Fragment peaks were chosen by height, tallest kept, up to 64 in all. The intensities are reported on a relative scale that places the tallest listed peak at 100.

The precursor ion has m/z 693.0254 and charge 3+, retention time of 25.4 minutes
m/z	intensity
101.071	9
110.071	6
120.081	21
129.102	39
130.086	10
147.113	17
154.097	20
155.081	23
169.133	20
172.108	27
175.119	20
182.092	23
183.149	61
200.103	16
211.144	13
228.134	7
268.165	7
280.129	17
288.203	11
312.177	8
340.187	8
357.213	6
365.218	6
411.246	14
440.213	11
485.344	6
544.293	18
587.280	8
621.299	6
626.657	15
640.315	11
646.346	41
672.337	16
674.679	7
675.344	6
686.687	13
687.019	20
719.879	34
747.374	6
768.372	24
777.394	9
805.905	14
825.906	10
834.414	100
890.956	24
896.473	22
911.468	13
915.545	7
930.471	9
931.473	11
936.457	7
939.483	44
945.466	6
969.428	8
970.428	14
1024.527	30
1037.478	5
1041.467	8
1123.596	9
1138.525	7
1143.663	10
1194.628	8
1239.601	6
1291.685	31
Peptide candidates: {"QAPIGGDFPAVQKQNDVHR": "secure, 99%"}
PTMs: none | Formula: C90H141N29O28 | Intensity explained: 69% | Bond coverage: 16 of 18 | Protein: Dystrophin (DMD, P11532) | Location: 2831-2849 | Organism: Homo sapiens | Neutral mass: 2076.054 Da
Assignments:
- y1, 175.119
- y2, 312.177
- y3, 411.246
- y5, 640.315
- y6, 768.372
- y7, 896.473
- y8, 1024.527
- y9, 1123.596
- y10, 1194.628
- y11, 1291.685
- y11²⁺, 646.346
- y12²⁺, 719.879
- y13²⁺, 777.394
- y14²⁺, 805.905
- y15²⁺, 834.414
- y16²⁺, 890.956
- y17²⁺, 939.483
- y17³⁺, 626.657
- b2, 200.103
- y15-NH3²⁺, 825.906
- y17-H2O²⁺, 930.471
- b2-H2O, 182.092
- b3-NH3, 280.129
- b7-H2O, 621.299
- b10-H2O, 936.457
- a1, 101.071
- a2, 172.108
- precursor-H2O³⁺, 687.019
- internal PI-CO, 183.149
- internal PI, 211.144
- internal VQ, 228.134
- internal PIG, 268.165
- internal PIGGD, 440.213
- internal PIGGDF, 587.280
- imm. H, 110.071
- imm. F, 120.081

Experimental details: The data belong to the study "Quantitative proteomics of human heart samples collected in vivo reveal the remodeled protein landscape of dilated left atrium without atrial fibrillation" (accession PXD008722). Organism of origin: Homo sapiens. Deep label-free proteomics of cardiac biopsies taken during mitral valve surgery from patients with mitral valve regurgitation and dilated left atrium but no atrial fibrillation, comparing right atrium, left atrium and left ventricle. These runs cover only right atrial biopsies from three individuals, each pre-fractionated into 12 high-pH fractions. Experimental condition: material: right atrium biopsy; clinical group: mitral valve regurgitation; fraction: 9. The protease used was trypsin. Spectra were acquired by HCD fragmentation; the instrument was Q Exactive.